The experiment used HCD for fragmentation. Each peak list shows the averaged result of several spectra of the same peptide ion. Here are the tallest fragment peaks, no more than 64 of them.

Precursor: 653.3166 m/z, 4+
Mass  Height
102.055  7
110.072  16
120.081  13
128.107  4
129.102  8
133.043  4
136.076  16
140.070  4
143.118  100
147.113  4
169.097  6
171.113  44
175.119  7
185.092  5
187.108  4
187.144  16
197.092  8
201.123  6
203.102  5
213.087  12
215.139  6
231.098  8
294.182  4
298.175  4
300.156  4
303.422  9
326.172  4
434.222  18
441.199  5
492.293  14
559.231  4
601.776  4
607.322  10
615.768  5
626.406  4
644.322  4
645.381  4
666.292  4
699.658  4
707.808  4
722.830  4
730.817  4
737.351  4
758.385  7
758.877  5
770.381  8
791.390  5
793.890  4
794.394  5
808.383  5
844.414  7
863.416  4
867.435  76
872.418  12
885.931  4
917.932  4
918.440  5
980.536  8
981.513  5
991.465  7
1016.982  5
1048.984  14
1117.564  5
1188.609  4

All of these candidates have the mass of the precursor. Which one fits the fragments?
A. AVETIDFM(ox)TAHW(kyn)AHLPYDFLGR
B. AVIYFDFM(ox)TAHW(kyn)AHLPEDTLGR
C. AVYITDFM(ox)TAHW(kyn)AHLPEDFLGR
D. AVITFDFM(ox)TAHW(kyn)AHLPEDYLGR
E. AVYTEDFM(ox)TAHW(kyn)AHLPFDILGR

AVETIDFM(ox)TAHW(kyn)AHLPYDFLGR, candidate A. b and y ions with a match: 20 for A, 2 for B, 4 for C, 3 for D and 2 for E.

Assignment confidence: very high, 99%
Annotation:
102.06  imm. E
110.07  imm. H
120.08  imm. F
136.08  imm. Y
143.12  a2
171.11  b2
175.12  y1
187.14  internal-TI-CO
203.10  internal-ET-CO
213.09  internal-ET-H2O
215.14  internal-TI
231.10  internal-ET
300.16  b3
434.22  y7 2+
492.29  y4
607.32  y5
699.66  y17 3+
737.35  y18 3+
758.39  y12 2+
758.88  y12 2+ isotope
770.38  y6
793.89  y13 2+
794.39  y13 2+ isotope
844.41  y14 2+
863.42  b15-H2O 2+
867.44  y7
872.42  b15 2+
885.93  y15-CH4SO 2+
917.93  y15 2+
918.44  y15 2+ isotope
980.54  y8
991.47  y16 2+
1016.98  y17-CH4SO 2+
1048.98  y17 2+
1117.56  y9
1188.61  y10